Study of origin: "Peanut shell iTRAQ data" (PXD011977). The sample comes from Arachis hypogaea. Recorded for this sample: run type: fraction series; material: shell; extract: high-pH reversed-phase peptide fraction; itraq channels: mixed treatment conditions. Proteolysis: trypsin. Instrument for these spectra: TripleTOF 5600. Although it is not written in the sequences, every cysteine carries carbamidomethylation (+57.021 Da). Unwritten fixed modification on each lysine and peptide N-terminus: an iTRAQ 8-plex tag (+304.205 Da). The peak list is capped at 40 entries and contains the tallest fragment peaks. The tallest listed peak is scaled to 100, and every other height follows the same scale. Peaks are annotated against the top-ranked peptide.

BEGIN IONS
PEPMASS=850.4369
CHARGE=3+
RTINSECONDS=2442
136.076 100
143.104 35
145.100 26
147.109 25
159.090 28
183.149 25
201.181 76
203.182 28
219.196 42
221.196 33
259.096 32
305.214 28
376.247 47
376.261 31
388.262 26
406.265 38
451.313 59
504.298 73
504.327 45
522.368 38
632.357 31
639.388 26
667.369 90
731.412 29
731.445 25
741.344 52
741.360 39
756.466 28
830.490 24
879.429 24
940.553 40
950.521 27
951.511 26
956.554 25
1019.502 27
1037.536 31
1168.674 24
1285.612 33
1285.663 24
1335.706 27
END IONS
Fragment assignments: 451.313 y1 +K | 756.466 y4 +FSA | 376.247 b1 +A | 504.298 b2 +Q | 667.369 b3 +Y | 879.429 b5 +PD | 1037.536 b7 +AS | 1285.612 b9 +FT | 1019.502 b7-H2O | 639.388 a3 | 136.076 imm(Y) | 305.214 cleaved tag
Assignment: AQYPDASFTYVDMFSAK, probable, 90%
Mods: only the fixed ones
Chemical formula: C103[13C]14H173N25[15N]2O34S
Theoretical neutral mass: 2548.2769 Da
Intensity explained: 38%
Backbone bonds with an ion: 8 of 16
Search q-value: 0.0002
Protein match: GDSL esterase/lipase (Ahy_A06g029890, A0A445CUI2)
Residues: 302-318
Organism: Arachis hypogaea
Precursor neutral mass: 2548.289 Da